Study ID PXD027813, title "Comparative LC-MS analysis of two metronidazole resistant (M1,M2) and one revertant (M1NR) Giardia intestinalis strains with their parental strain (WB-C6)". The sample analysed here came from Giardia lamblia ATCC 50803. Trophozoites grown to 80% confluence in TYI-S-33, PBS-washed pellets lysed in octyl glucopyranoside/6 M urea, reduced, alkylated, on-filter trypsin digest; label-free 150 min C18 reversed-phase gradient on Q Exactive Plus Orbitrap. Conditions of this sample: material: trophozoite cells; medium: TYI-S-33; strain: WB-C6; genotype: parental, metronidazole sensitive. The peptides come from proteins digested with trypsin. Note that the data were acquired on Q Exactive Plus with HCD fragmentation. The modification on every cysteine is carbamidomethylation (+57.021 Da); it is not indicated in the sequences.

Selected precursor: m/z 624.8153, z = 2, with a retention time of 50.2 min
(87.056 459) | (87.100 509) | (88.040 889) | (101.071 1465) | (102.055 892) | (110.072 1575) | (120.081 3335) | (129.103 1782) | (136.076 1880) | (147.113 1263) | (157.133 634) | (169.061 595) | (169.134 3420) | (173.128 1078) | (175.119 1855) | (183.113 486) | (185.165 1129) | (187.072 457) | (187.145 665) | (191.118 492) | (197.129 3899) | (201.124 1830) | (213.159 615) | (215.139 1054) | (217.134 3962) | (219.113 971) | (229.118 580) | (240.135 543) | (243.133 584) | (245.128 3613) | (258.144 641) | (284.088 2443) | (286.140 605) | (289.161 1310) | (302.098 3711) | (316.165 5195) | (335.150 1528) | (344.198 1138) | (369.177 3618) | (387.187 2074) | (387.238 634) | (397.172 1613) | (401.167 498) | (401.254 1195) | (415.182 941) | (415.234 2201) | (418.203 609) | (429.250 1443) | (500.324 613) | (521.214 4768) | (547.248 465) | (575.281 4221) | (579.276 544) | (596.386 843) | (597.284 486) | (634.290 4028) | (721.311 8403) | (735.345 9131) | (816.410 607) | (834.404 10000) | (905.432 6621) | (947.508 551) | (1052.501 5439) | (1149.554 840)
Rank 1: VPFAISSEENR
Chance of being right: 99%
Theoretical neutral mass: 1247.6146 Da; Mass error: +1.1 ppm; Bonds covered: 9 of 10; Taxon: Giardia intestinalis; Precursor neutral mass: 1247.616 Da; Order not shown by the fragments: none
Peaks accounted for: 721.311 -> y(6) | 905.432 -> y(8) | 1052.501 -> y(9) | 316.165 -> int. PFA | 575.281 -> y(10)(2+) | 217.134 -> int. PF-CO | 197.129 -> b(2) | 245.128 -> int. PF | 169.134 -> a(2) | 120.081 -> imm. F | 415.234 -> b(4) | 175.119 -> y(1) | 201.124 -> int. IS | 429.250 -> int. PFAI | 289.161 -> y(2) | 344.198 -> b(3) | 173.128 -> int. IS-CO | 219.113 -> int. FA | 102.055 -> imm. E | 1149.554 -> y(10) | 387.238 -> a(4) | 418.203 -> y(3) | 191.118 -> int. FA-CO | 183.113 -> int. IS-H2O | 547.248 -> y(4) | 87.056 -> imm. N